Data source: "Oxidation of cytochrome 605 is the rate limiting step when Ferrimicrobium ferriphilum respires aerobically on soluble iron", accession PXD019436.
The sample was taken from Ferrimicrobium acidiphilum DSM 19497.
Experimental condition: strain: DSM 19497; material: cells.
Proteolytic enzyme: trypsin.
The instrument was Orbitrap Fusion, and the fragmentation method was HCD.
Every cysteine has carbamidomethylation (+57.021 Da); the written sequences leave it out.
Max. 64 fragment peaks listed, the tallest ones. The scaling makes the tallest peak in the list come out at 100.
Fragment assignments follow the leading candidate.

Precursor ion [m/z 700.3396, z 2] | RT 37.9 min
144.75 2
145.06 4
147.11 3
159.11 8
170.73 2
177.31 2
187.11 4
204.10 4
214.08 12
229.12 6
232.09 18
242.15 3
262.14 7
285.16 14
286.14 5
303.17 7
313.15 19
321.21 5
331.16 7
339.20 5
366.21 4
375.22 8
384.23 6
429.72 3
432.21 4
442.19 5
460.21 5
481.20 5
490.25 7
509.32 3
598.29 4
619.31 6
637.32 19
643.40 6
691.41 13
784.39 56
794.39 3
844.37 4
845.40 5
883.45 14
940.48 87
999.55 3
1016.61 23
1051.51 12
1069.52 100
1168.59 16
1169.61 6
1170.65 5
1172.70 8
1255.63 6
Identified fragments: b2 145.06, y1 147.11, internal-SV-CO 159.11, internal-SV 187.11, a3 204.10, b3-H2O 214.08, internal-VE 229.12, b3 232.09, y2 262.14, internal-VEG 286.14, a4 303.17, b4-H2O 313.15, b4 331.16, y3 375.22, a5 432.21, b5-H2O 442.19, b5 460.21, y4 490.25, b7-H2O 598.29, y5-H2O 619.31, y5 637.32, y6 784.39, y7 883.45, y8 940.48, y9-H2O 1051.51, y9 1069.52, y10 1168.59, y11 1255.63
Rank 1: SGSVEGVFFDLDK (prob. 99%)
Formula: C63H94N14O22
Calculated monoisotopic mass: 1398.6667 Da
Error: -1.5 ppm
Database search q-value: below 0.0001
Taxon: Ferrimicrobium acidiphilum
Probably co-isolated: QVGVPYIVVALNK, charge 2, m/z 700.42; its peaks: b3 285.16, b4 384.23, y9 1016.61, y11 1172.70